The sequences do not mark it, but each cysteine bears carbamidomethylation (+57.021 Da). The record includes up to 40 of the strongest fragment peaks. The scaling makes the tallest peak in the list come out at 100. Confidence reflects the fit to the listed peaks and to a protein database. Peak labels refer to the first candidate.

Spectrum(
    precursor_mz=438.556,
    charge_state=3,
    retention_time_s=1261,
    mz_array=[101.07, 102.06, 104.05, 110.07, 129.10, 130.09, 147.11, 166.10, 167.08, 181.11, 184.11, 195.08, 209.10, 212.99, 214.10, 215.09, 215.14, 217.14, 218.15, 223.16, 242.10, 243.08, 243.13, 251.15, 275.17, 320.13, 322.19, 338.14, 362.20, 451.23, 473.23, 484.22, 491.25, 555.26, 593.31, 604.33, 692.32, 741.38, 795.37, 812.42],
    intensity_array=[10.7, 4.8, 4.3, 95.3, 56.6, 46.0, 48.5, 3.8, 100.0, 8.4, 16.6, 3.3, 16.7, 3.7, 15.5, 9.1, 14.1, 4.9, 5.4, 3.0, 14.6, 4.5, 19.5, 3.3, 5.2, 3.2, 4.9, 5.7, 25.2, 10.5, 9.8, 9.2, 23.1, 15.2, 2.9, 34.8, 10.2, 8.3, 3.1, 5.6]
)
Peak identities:
mz,ion
101.07,a1
102.06,imm(E)
104.05,imm(M)
110.07,imm(H)
129.10,y1-H2O
130.09,y1-NH3
147.11,y1
181.11,AH-CO internal
209.10,AH internal
215.14,LE-CO internal
218.15,y2
223.16,HI-CO internal
242.10,b2-H2O
243.08,b2-NH3
243.13,LE internal
251.15,HI internal
275.17,y3
320.13,EAH-H2O internal
322.19,AHI internal
338.14,EAH internal
362.20,y4
451.23,LEAH internal
473.23,y5-H2O
484.22,b4-H2O
491.25,y5
555.26,b5-H2O
604.33,y6
692.32,b6-H2O
741.38,y7
812.42,y8
Peptide: QMLEAHIESGAK (99%)
Modifications: none; Formula: C55H92N16O19S; Monoisotopic mass: 1312.6445 Da; Intensity explained: 76%; Cleavages seen: 8 of 11

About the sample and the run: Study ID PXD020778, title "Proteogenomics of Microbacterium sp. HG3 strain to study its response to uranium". Organism: Microbacterium sp. Sample conditions: strain: HG3. Proteolysis: trypsin. Spectrometer: Q Exactive HF.